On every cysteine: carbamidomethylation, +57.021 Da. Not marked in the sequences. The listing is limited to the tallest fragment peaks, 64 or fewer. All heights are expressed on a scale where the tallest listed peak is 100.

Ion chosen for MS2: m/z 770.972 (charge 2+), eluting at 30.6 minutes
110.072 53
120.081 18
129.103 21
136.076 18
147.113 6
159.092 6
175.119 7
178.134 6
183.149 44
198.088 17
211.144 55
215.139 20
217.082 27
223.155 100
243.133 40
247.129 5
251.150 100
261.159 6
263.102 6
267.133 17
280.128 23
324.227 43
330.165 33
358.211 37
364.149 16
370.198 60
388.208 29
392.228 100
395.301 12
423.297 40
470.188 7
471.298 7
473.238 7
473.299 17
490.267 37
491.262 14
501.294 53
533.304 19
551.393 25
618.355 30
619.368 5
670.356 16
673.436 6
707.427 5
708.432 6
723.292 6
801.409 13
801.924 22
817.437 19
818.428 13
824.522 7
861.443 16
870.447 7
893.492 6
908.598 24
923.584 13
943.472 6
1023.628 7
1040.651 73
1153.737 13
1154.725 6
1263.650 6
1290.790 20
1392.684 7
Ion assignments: y2 +FN at 280.128; y4 +PL at 490.267; y5 +K at 618.355; y9 at 1040.651; y10 +I at 1153.737; y11 +H at 1290.790; b2 +HI at 251.150; b3 +H at 388.208; b4 +I at 501.294; b7 +PLL at 824.522; b8 +V at 923.584; y2-17 at 263.102; y4-17 at 473.238; y9-17 at 1023.628; b3-18 at 370.198; a2 at 223.155; a4 at 473.299; LF internal at 261.159; IPL internal at 324.227; PLLV internal at 423.297; PLLVK internal at 551.393; immonium H at 110.072; immonium F at 120.081
Proposed peptide: HIHIPLLVKPLFN, probability 0.99
Chemical formula: C76H121N19O15 | Theoretical neutral mass: 1539.9290 Da | Explained intensity: 52% | Cleavages seen: 7 of 12 | Protein: Retinol dehydrogenase 14 (RDH14, Q9HBH5) | Protein positions: 257-269 | Species: Homo sapiens
Likely co-fragmented peptide: PLFLVHPIEGSTTVFHSLASR/3 at m/z 770.09, with y1 at 175.119; b2 at 211.144; b3 at 358.211; b4 at 471.298; y5 at 533.304; b6 at 707.427; y7 at 817.437

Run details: This one is from Homo sapiens. Recorded for this sample: run type: fraction series; strain: Hep3B; material: cells; health: hepatocellular carcinoma; method: Q Exactive, data-dependent LC-MS/MS; fraction: fraction 23. Fragmentation technique: HCD.